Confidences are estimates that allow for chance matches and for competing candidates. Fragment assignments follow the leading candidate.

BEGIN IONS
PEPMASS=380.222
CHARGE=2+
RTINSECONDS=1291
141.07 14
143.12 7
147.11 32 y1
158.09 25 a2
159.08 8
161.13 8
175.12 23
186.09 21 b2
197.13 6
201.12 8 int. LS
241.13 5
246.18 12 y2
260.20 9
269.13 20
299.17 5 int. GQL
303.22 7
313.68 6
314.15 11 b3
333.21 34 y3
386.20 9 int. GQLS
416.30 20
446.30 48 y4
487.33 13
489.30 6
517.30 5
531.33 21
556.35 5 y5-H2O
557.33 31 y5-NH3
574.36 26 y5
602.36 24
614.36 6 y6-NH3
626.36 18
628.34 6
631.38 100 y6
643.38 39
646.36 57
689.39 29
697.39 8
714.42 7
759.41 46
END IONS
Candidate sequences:
* (+57.02)-AGQLSVK (probable, 90%)
Modifications: carbamidomethylation on the N-terminus
Molecular formula: C32H58N10O11
Share of listed intensity explained: 48%
Bonds covered: 6 of 6
Order taken from the database: none

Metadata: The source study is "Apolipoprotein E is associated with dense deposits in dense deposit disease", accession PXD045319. The biological material was derived from Homo sapiens. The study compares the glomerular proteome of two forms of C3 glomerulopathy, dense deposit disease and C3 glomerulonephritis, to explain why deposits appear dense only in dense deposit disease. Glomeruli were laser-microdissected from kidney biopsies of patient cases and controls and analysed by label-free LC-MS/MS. Conditions of this sample: material: laser-microdissected glomeruli (FFPE kidney biopsy); clinical group: dense deposit disease. Cleaved with trypsin.